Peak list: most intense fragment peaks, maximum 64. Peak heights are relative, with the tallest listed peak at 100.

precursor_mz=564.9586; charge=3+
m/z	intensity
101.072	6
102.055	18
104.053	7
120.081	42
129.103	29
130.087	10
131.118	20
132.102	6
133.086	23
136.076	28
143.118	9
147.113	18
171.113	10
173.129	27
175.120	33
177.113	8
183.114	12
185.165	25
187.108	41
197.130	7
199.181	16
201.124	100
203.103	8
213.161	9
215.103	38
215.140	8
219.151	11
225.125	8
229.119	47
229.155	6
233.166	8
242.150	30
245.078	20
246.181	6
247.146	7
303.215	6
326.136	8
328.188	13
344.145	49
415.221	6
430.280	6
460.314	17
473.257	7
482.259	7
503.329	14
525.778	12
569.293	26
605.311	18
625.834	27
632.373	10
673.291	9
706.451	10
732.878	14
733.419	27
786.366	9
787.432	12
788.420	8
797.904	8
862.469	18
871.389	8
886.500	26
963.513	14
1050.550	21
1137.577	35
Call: VEDVLSSTETESLKR (0.99)
Modifications: none
Chemical formula: C70H121N19O29
Monoisotopic mass: 1691.8578 Da
Error: -2.2 ppm
Matched intensity: 56%
Order not fixed by the main ion series: V1-E2, S12-L13
What each peak is: 102.055 -> immonium E, 175.120 -> y1, 185.165 -> VL-CO internal, 187.108 -> DV-CO internal, 201.124 -> a2, 213.161 -> VL internal, 215.103 -> DV internal, 229.119 -> b2, 245.078 -> ED internal, 303.215 -> y2, 326.136 -> b3-H2O, 328.188 -> DVL internal, 344.145 -> b3, 415.221 -> DVLS internal, 473.257 -> y8-H2O++, 482.259 -> y8++, 503.329 -> y4, 525.778 -> y9++, 569.293 -> y10++, 625.834 -> y11++, 632.373 -> y5, 732.878 -> y13++, 733.419 -> y6, 862.469 -> y7, 963.513 -> y8, 1050.550 -> y9, 1137.577 -> y10

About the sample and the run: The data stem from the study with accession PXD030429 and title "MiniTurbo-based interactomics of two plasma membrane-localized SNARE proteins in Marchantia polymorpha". The sample was taken from Marchantia polymorpha. enzyme=trypsin. Acquisition: HCD on Q Exactive.